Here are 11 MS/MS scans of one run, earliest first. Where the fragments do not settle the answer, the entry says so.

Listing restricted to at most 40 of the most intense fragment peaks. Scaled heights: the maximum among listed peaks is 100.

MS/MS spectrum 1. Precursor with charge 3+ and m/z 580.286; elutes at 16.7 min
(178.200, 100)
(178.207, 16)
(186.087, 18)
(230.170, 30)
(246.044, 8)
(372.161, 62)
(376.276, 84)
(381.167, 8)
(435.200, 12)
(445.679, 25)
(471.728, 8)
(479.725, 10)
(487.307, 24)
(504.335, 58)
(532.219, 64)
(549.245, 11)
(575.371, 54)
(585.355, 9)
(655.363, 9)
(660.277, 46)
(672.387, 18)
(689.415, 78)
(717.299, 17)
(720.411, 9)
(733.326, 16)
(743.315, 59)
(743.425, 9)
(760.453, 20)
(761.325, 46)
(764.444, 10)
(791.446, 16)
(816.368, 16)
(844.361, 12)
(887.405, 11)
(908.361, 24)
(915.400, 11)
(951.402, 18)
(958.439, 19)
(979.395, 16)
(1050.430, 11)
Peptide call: REMDQTM(+15.99)AANAQK(+229.16)
Certainty: very strong
Protein match: UMP-CMP kinase (Cmpk1, Q9DBP5) | Neutral mass: 1737.836 Da
Fragment annotation:
y_1+	376.28
y_2+	504.34
y_3+	575.37
y_4+	689.42
y_5+	760.45
b_4+	532.22
b_5+	660.28
b_6+	761.33
b_6++	381.17
b_7+	908.36
b_8+	979.40
b_9+	1050.43
y_2-NH3+	487.31
y_4-NH3+	672.39
y_5-NH3+	743.43
b_6-H2O+	743.32
b_6-H2O++	372.16
b_7-CH4SO+	844.36
b_7-H2O++	445.68
b_8-CH4SO+	915.40
a_6+	733.33
a_8+	951.40
int(AN)	186.09
whole tag	230.17

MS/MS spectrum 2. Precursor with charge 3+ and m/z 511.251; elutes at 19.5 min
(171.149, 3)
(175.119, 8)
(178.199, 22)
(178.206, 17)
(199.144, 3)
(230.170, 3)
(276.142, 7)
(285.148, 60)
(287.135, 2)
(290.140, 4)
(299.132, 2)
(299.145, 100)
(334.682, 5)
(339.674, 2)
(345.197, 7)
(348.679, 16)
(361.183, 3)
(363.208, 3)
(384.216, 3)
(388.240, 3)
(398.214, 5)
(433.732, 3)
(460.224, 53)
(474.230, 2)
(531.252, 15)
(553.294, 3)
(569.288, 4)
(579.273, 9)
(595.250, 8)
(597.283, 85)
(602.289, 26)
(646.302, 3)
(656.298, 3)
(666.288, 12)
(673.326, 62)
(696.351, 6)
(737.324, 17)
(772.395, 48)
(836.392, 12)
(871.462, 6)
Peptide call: (+229.16)-DN(+0.98)HVVAAGSM(+15.99)ER
Certainty: very strong
Protein match: Nicotinate-nucleotide pyrophosphorylase [carboxylating] (Qprt, Q91X91) | Neutral mass: 1530.731 Da
Fragment annotation:
y_1+	175.12
y_5+	595.25
y_6+	666.29
y_7+	737.32
y_8+	836.39
b_1+	345.20
b_2+	460.22
b_3+	597.28
b_3++	299.15
b_4+	696.35
b_4++	348.68
b_5++	398.21
b_6++	433.73
y_2-NH3+	287.14
y_4-CH4SO+	474.23
y_5-CH4SO+	531.25
y_6-CH4SO+	602.29
y_7-CH4SO+	673.33
y_8-CH4SO+	772.40
y_9-CH4SO+	871.46
b_3-H2O+	579.27
b_3-H2O++	290.14
b_4-H2O++	339.67
a_3+	569.29
int(VV-CO)	171.15
int(VV)	199.14
whole tag	230.17

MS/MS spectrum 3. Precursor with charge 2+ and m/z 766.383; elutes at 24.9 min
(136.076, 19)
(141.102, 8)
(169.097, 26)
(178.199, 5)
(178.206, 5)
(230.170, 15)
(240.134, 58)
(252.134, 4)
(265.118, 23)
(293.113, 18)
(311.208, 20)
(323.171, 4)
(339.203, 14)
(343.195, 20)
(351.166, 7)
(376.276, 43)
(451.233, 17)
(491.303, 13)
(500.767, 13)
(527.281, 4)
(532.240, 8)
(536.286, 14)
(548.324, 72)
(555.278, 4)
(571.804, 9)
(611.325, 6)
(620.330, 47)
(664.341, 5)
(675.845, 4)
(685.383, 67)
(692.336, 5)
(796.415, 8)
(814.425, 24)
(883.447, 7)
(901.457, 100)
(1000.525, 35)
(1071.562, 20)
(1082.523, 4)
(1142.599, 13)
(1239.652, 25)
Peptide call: YEPAAVSEHGDK(+229.16)
Certainty: very strong
Protein match: Sodium/potassium-transporting ATPase subunit alpha-1 (Atp1a1, Q8VDN2) | Neutral mass: 1530.751 Da
Fragment annotation:
y_1+	376.28
y_2+	491.30
y_3+	548.32
y_4+	685.38
y_5+	814.43
y_6+	901.46
y_6++	451.23
y_7+	1000.53
y_7++	500.77
y_8+	1071.56
y_8++	536.29
y_9+	1142.60
y_9++	571.80
y_10+	1239.65
y_10++	620.33
b_2+	293.11
b_5+	532.24
y_5-H2O+	796.42
y_6-H2O+	883.45
y_8-H2O++	527.28
y_10-H2O++	611.33
y_11-H2O++	675.85
a_2+	265.12
int(PA-CO)	141.10
int(PA)	169.10
int(PAA)	240.13
int(PAAV)	339.20
int(PAAVSE)	555.28
imm. Y	136.08
whole tag	230.17

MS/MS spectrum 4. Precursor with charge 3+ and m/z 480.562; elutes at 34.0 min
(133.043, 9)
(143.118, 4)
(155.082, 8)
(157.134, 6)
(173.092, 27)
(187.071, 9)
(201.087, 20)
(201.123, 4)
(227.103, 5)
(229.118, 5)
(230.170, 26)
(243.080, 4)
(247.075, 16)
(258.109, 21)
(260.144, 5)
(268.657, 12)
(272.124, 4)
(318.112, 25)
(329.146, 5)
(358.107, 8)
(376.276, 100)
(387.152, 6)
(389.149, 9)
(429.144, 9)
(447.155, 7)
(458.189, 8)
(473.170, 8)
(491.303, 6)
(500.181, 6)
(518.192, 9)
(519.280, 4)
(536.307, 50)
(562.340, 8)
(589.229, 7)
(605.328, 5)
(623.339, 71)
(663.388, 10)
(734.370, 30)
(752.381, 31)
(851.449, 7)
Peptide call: AEMDAAVESC(+57.02)K(+229.16)
Certainty: very strong
Protein match: Methylmalonate-semialdehyde/malonate-semialdehyde dehydrogenase [acylating], mitochondrial (Aldh6a1, Q9EQ20) | Neutral mass: 1438.664 Da
Fragment annotation:
y_1+	376.28
y_2+	536.31
y_2++	268.66
y_3+	623.34
y_4+	752.38
y_5+	851.45
b_2+	201.09
b_4+	447.16
b_5+	518.19
b_6+	589.23
y_2-NH3+	519.28
y_2-NH3++	260.14
y_3-H2O+	605.33
y_4-H2O+	734.37
b_4-H2O+	429.14
b_5-H2O+	500.18
a_2+	173.09
int(DA)	187.07
int(VE-CO)	201.12
int(VE)	229.12
int(MD)	247.08
int(DAA)	258.11
int(MDA)	318.11
int(MDAA)	389.15
imm. C(cam)	133.04
whole tag	230.17

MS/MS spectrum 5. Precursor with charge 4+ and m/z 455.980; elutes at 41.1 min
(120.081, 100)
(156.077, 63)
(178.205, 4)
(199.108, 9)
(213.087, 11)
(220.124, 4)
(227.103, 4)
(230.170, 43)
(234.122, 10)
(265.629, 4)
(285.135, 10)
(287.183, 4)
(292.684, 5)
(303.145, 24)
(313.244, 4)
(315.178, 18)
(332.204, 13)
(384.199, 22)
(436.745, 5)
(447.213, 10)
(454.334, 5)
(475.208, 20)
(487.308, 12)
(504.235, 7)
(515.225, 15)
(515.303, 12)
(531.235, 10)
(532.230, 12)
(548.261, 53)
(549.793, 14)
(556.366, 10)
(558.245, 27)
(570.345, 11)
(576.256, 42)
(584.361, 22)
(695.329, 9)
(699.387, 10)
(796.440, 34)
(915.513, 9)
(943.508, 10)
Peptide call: RTGC(+57.02)TFPEK(+229.16)PDFH
Certainty: very strong
Protein match: Adenosine kinase (Adk, P55264) | Neutral mass: 1819.891 Da
Fragment annotation:
y_1+	156.08
y_2+	303.15
y_4+	515.23
y_5++	436.75
y_7++	549.79
b_3+	315.18
b_4+	475.21
b_5+	576.26
y_2-H2O+	285.14
b_5-H2O+	558.25
a_3+	287.18
a_4+	447.21
a_5+	548.26
int(PE-CO)	199.11
int(PD)	213.09
int(PE)	227.10
int(EK(+229.16))	487.31
int(K(+229.16)PD)	570.35
int(PEK(+229.16))	584.36
int(EK(+229.16)PD)	699.39
int(PEK(+229.16)PD)	796.44
int(PEK(+229.16)PDF)	943.51
imm. F	120.08
whole tag	230.17

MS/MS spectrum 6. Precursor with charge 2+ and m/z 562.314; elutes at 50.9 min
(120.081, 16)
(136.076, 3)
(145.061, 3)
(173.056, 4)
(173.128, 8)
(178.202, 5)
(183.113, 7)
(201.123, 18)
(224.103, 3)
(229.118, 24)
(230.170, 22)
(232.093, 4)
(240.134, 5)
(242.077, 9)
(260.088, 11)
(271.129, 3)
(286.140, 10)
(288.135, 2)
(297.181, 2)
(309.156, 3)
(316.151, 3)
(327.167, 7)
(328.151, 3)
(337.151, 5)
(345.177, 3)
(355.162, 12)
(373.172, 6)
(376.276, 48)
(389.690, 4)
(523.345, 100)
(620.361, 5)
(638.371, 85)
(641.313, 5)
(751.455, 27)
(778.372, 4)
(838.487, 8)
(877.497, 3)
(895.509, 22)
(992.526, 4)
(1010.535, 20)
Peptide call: IDGSLDFK(+229.16)
Certainty: very strong
Protein match: Fibrinogen gamma chain (Fgg, Q8VCM7) | Neutral mass: 1122.613 Da
Fragment annotation:
y_1+	376.28
y_2+	523.35
y_3+	638.37
y_4+	751.46
y_5+	838.49
y_6+	895.51
y_7+	1010.54
b_2+	229.12
b_3+	286.14
b_4+	373.17
y_3-H2O+	620.36
y_6-H2O+	877.50
y_7-H2O+	992.53
b_4-H2O+	355.16
a_2+	201.12
a_4+	345.18
int(GS)	145.06
int(DG)	173.06
int(DGS-H2O)	242.08
int(DGS)	260.09
int(SLD)	316.15
imm. F	120.08
whole tag	230.17

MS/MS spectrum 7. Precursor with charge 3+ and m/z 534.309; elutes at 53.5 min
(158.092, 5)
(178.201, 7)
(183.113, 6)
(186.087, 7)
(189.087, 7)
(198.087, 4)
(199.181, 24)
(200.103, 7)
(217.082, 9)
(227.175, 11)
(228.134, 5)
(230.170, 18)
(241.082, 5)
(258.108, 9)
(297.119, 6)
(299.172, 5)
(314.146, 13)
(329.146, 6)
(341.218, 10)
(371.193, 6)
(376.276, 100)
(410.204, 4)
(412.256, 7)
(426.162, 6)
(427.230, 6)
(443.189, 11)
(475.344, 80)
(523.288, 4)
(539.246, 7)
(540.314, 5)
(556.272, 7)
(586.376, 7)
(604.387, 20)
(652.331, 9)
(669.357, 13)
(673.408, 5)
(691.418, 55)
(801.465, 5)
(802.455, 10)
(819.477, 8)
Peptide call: ILNAQELQSEVK(+229.16)
Certainty: very strong
Protein match: Tryptophan 2,3-dioxygenase (Tdo2, P48776) | Neutral mass: 1599.905 Da
Fragment annotation:
y_1+	376.28
y_2+	475.34
y_3+	604.39
y_4+	691.42
y_5+	819.48
b_2+	227.18
b_3+	341.22
b_4+	412.26
b_5+	540.31
b_6+	669.36
y_3-H2O+	586.38
y_4-H2O+	673.41
y_5-H2O+	801.47
y_5-NH3+	802.46
b_5-NH3+	523.29
b_6-NH3+	652.33
a_2+	199.18
int(NA-CO)	158.09
int(NA)	186.09
int(SE-CO)	189.09
int(AQ)	200.10
int(SE)	217.08
int(LN)	228.13
int(QE)	258.11
int(LNA)	299.17
int(NAQ)	314.15
int(AQE)	329.15
int(QEL)	371.19
int(LNAQ)	427.23
int(NAQE)	443.19
whole tag	230.17

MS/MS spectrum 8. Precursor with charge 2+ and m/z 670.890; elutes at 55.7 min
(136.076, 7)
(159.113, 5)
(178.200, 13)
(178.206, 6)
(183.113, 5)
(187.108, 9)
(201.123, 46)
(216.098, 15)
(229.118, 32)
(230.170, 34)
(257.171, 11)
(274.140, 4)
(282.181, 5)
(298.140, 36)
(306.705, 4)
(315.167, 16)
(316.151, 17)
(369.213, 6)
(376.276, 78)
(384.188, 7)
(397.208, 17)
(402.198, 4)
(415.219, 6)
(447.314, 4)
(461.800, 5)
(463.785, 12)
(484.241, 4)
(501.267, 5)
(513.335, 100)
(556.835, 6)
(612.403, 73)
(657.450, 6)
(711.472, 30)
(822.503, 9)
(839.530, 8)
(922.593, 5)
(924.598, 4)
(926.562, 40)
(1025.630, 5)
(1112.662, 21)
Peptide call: DLSVSQVVHK(+229.16)
Certainty: very strong
Protein match: Serine protease inhibitor A3M (Serpina3m, Q03734) | Neutral mass: 1339.765 Da
Fragment annotation:
y_1+	376.28
y_2+	513.34
y_3+	612.40
y_4+	711.47
y_5+	839.53
y_6+	926.56
y_6++	463.79
y_7+	1025.63
y_8+	1112.66
y_8++	556.84
b_2+	229.12
b_3+	316.15
b_4+	415.22
y_5-NH3+	822.50
b_3-H2O+	298.14
b_4-H2O+	397.21
b_5-H2O+	484.24
a_2+	201.12
int(SV-CO)	159.11
int(SV)	187.11
int(SQ)	216.10
int(SVS)	274.14
int(VSQ)	315.17
int(SVSQ)	402.20
whole tag	230.17

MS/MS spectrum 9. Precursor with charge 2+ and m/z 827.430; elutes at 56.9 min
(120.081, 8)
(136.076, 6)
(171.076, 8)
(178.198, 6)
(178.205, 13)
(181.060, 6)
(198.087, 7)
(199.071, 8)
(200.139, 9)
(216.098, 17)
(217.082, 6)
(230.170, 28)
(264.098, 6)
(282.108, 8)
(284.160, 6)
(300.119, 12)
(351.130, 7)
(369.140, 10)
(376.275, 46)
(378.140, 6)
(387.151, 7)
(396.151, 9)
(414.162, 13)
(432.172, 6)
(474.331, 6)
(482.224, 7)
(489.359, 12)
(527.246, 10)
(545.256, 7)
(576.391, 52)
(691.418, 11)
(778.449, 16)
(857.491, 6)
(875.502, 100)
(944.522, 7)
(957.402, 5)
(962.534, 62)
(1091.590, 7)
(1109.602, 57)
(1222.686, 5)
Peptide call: ESTNIFSPSDSLK(+229.16)
Certainty: very strong
Protein match: Ataxin-10 (Atxn10, P28658) | Neutral mass: 1652.845 Da
Fragment annotation:
y_1+	376.28
y_2+	489.36
y_3+	576.39
y_4+	691.42
y_5+	778.45
y_6+	875.50
y_7+	962.53
y_8+	1109.60
y_9+	1222.69
b_2+	217.08
b_4+	432.17
b_5+	545.26
y_6-H2O+	857.49
y_7-H2O+	944.52
y_8-H2O+	1091.59
b_2-H2O+	199.07
b_3-H2O+	300.12
b_4-H2O+	414.16
b_5-H2O+	527.25
int(TN-H2O)	198.09
int(TN)	216.10
int(SPSD)	387.15
imm. F	120.08
whole tag	230.17

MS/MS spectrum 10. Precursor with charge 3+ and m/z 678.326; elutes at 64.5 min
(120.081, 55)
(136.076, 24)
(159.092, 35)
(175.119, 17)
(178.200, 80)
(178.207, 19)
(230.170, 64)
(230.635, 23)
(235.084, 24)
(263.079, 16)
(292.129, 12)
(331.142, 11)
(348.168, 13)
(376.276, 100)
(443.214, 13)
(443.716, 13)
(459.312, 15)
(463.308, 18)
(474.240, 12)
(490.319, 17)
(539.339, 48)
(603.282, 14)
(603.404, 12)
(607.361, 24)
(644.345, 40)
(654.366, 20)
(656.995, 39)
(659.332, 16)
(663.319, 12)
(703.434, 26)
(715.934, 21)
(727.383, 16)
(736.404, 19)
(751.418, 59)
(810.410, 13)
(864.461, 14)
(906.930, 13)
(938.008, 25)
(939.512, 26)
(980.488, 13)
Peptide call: (+229.16)-DALDM(+15.99)LQDFYDRER with an M+1 precursor
Certainty: very weak
Neutral mass: 2031.956 Da (M+1 peak)
Fragment annotation:
y_1+	175.12
y_3++	230.64
y_6++	443.21
b_4+	644.35
b_5-CH4SO+	727.38
imm. F	120.08
imm. Y	136.08
whole tag	230.17
y_6++ isotope	443.72

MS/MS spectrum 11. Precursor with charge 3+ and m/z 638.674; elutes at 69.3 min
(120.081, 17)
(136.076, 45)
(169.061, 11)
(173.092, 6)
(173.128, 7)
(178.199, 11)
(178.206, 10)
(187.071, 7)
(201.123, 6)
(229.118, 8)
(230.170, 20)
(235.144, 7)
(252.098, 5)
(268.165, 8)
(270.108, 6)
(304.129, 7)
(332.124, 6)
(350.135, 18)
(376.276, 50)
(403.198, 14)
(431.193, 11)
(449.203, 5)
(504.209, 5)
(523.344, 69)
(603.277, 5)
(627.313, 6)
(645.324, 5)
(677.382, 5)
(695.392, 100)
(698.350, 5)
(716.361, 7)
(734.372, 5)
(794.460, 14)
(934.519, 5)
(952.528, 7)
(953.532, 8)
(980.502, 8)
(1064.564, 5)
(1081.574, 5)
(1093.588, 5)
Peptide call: EGYVLTAVEGTVGDFK(+229.16)
Certainty: very strong
Protein match: BOS complex subunit NOMO1 (Nomo1, Q6GQT9) | Neutral mass: 1913.000 Da
Fragment annotation:
y_1+	376.28
y_2+	523.34
y_4+	695.39
y_5+	794.46
y_7+	952.53
y_8+	1081.57
b_2+	187.07
b_3+	350.14
b_4+	449.20
b_7+	734.37
y_4-H2O+	677.38
y_7-H2O+	934.52
b_2-H2O+	169.06
b_3-H2O+	332.12
b_4-H2O+	431.19
b_6-H2O+	645.32
b_7-H2O+	716.36
int(TA)	173.09
int(TV-CO)	173.13
int(TV)	201.12
int(VE)	229.12
imm. F	120.08
imm. Y	136.08
whole tag	230.17
y_7+ isotope	953.53

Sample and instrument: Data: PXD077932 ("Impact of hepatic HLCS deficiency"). Sampled organism(s): Mus musculus. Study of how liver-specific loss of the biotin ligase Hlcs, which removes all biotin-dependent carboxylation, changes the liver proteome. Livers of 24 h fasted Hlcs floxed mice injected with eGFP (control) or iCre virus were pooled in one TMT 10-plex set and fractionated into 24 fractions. Conditions of this sample: run type: fraction series; material: liver; genotype: Hlcs floxed; time: 24 h fasted; tmt mix: eGFP-injected control and iCre-injected Hlcs liver knockout; fraction: 17. The protease here was trypsin. MS2 spectra: HCD, acquired on Orbitrap Fusion Lumos.